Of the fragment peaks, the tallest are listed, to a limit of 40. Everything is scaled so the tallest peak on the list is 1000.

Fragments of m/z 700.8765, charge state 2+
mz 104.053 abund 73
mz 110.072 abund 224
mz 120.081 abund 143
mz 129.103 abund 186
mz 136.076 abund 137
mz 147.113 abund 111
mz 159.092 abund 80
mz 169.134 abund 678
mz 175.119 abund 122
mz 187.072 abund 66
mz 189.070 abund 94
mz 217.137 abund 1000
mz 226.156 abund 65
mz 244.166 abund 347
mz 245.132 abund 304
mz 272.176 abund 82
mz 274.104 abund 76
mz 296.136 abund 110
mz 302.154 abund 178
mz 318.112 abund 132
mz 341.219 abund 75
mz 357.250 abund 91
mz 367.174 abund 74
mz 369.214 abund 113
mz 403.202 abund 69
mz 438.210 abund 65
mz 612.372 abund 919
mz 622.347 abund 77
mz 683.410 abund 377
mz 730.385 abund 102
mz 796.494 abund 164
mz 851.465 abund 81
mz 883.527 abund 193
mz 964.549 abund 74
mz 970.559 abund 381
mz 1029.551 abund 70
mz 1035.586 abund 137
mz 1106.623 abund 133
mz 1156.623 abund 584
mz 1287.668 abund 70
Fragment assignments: {"Imm-M": 104.053, "y1-H2O": 129.103, "y1": 147.113, "internal GE": 187.072, "internal MG": 189.070, "a2": 217.137, "y2-H2O": 226.156, "y2": 244.166, "b2": 245.132, "internal GES": 274.104, "b3": 302.154, "internal MGE": 318.112, "y3": 357.250, "internal SLAP": 369.214, "y6": 612.372, "y7": 683.410, "y8": 796.494, "y9": 883.527, "y10": 970.559, "y12": 1156.623, "y13": 1287.668}
Potential peptides:
1. IMGESSLAPGTLPK, 0.99
PTMs: none | Monoisotopic mass: 1399.7381 Da | Mass error: +0.2 ppm | Share of listed intensity explained: 69% | Source protein: Uncharacterized protein C3orf38 (C3orf38, Q5JPI3) | Order not fixed by the main ion series: P9-T11
Probable co-eluting peptide: SAHAAIIAYDLTR/2 at m/z 701.38, with y1 175.119, b3 296.136, b4 367.174, b5 438.210, y7 851.465, y8 964.549, y9 1035.586, y10 1106.623

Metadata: Source organism: Homo sapiens. The sample: material: bladder tissue; method: LC-MS/MS, Q Exactive HF. Cleaved with trypsin. Dissociation method: HCD.